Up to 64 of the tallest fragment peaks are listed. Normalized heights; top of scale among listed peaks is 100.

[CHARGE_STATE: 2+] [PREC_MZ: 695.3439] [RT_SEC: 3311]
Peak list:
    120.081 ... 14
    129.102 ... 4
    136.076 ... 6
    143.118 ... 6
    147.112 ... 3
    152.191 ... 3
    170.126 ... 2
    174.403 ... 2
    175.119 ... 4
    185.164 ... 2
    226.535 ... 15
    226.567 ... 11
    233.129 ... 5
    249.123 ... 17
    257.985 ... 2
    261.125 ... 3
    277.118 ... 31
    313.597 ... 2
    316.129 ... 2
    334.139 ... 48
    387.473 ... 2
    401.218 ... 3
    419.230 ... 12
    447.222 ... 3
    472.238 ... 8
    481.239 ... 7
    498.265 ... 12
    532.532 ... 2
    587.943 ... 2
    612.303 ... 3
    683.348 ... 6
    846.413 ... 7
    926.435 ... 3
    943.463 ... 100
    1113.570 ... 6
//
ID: FEGIPYANPPER (0.99)
Theoretical neutral mass: 1388.6725 Da
Mass error: +0.6 ppm
Neutral mass: 1388.673 Da
Assignments:
| m/z | ion |
|---|---|
| 175.119 | y1 |
| 401.218 | y3 |
| 498.265 | y4 |
| 612.303 | y5 |
| 683.348 | y6 |
| 846.413 | y7 |
| 943.463 | y8 |
| 472.238 | y8 2+ |
| 1113.570 | y10 |
| 277.118 | b2 |
| 334.139 | b3 |
| 447.222 | b4 |
| 481.239 | y4-NH3 |
| 926.435 | y8-NH3 |
| 316.129 | b3-H2O |
| 249.123 | a2 |
| 419.230 | a4 |
| 233.129 | int PY-CO |
| 261.125 | int PY |
| 120.081 | imm F |
| 136.076 | imm Y |

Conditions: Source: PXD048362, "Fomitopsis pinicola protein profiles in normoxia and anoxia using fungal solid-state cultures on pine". Sample from Fomitopsis pinicola. Protease for the digest: trypsin. Acquisition instrument: Orbitrap Exploris 480.